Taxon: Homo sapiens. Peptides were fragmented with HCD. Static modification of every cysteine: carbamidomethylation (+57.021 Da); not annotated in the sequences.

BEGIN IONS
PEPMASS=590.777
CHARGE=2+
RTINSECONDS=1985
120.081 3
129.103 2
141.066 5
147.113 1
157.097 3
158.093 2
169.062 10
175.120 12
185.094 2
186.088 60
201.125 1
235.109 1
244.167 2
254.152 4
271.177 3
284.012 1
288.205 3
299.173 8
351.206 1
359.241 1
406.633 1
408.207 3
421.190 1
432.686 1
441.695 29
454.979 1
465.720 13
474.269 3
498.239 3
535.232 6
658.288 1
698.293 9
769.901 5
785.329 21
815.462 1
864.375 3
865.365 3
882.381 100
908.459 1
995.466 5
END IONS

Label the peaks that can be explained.
y1 at 175.120, y3 at 421.190, y4 at 535.232, y5 at 698.293, y6 at 785.329, y7 at 882.381, y7(2+) at 441.695, y8 at 995.466, y8(2+) at 498.239, b2 at 186.088, b3 at 299.173, y7-H2O at 864.375, y7-H2O(2+) at 432.686, b2-NH3 at 169.062, a2 at 158.093, a3 at 271.177, internal-PS-CO at 157.097, internal-PS at 185.094

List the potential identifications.
ANLPSYNMDR - 99%